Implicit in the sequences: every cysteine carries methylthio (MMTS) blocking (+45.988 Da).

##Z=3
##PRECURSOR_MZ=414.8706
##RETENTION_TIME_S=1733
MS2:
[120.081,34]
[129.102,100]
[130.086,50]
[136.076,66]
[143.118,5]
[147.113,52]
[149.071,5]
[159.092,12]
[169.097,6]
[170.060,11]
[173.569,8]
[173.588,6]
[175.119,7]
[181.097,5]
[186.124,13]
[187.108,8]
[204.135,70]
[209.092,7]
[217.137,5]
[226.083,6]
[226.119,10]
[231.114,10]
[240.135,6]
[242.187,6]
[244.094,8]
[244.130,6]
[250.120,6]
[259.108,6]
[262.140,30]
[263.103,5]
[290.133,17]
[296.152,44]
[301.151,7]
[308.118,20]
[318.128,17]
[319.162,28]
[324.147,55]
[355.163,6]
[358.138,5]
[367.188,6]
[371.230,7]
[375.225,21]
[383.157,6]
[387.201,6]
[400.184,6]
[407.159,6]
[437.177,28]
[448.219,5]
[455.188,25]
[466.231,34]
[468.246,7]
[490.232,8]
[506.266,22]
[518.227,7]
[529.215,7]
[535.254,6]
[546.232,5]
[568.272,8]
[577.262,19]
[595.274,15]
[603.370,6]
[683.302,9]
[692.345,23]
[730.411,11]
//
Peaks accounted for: y1 +K 147.113 | y2 +G 204.135 | y3 +N(+0.98) 319.162 | y4 +F 466.231 | y5 +E 595.274 | b2 +IK 242.187 | b3 +E 371.230 | y1-H2O 129.102 | y1-NH3 130.086 | y2-H2O 186.124 | y2-NH3 187.108 | y3-H2O 301.151 | y4-H2O 448.219 | y5-H2O 577.262 | b4-NH3 468.246 | ENY internal 407.159 | KENY internal 535.254 | immonium F 120.081 | immonium Y 136.076
Top hit: IKENYEFN(+0.98)GK
ID confidence: almost certain
Alternative assignments: nothing close
Modified residues: deamidation on N8
Formula: C56H83N13O19
Error: -2.3 ppm
Matched intensity: 50%
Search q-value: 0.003
Protein: Long-chain fatty acid transport protein 2 (Slc27a2, O35488)
Organism: Mus musculus
Residues whose order the peaks leave open: I1-K2, N4-Y5

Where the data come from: Species: Mus musculus. Proteins were proteolysed with trypsin. Fragment spectra were generated by HCD and measured on Orbitrap Fusion ETD.